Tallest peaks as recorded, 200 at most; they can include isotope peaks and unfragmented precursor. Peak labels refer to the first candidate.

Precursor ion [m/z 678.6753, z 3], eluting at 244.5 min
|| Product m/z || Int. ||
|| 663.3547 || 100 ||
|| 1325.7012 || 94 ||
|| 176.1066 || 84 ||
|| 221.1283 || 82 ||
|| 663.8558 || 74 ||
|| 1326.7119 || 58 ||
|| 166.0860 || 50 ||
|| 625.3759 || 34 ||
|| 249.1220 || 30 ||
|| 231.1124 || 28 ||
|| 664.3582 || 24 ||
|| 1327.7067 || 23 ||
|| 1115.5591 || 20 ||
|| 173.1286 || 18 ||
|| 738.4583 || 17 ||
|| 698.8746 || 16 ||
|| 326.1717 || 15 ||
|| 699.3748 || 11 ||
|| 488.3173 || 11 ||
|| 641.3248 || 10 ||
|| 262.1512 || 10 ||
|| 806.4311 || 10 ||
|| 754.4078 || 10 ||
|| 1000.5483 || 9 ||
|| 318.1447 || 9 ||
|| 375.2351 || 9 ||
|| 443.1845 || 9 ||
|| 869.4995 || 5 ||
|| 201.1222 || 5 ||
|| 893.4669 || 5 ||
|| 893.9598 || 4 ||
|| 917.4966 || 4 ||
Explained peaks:
262.1512	y2
375.2351	y3
488.3173	y4
625.3759	y5
738.4583	y6
869.4995	y7
1000.5483	y8
1115.5591	y9
1325.7012	y11
663.3547	y11(2+)
698.8746	y12(2+)
249.1220	b2
231.1124	b2-H2O
318.1447	b3-H2O
221.1283	a2
173.1286	int. IS-CO
201.1222	int. IS
326.1717	int. PLD
663.8558	y11(2+) isotope
664.3582	y11(2+) 2nd isotope
699.3748	y12(2+) isotope
1326.7119	y11 isotope
1327.7067	y11 2nd isotope
Sequences that fit:
- FTSSGGTAPLDMMLHLISR [99%]
Monoisotopic mass: 2033.0074 Da
Error: -1.6 ppm
Share of listed intensity explained: 79%
Bond coverage: 11 of 18
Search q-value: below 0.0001
Source protein: AraC-family transcriptional regulator (gbdR, Q88R36)
Protein positions: 168-186
Precursor neutral mass: 2033.004 Da

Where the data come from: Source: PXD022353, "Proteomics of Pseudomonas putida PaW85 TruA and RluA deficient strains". The sample was obtained from Pseudomonas putida KT2440. Sample conditions: strain: PaW85 (KT2440 isogenic); material: whole cells; genotype: wild type; medium: M9 glucose + casamino acids; time: mid-log phase. Proteins were digested with trypsin. Mass spectrometer: LTQ Orbitrap XL.